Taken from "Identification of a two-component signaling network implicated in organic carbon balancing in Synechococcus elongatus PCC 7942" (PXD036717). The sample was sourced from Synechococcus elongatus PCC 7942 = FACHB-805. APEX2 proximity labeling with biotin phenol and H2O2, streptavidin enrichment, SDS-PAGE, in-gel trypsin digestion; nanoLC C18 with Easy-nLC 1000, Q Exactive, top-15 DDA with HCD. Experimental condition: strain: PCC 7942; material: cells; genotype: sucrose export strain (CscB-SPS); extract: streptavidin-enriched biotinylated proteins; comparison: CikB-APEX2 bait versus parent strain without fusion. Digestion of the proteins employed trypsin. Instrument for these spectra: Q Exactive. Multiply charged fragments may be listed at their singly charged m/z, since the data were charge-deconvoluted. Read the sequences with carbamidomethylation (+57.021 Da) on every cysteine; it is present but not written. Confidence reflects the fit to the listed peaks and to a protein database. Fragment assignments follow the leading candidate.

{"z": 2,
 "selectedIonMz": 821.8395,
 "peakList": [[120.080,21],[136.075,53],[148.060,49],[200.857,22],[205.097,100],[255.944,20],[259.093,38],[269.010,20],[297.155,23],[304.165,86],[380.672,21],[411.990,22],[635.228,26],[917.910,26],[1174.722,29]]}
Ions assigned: 148.060 (y1 +E); 205.097 (b2 +GF); 304.165 (b3 +V); 259.093 (y2-H2O); 297.155 (internal PAQ); 120.080 (F immonium); 136.075 (Y immonium)
Matches:
1) GFVYPAQDEEETEE (60%)
Precursor neutral mass: 1641.664 Da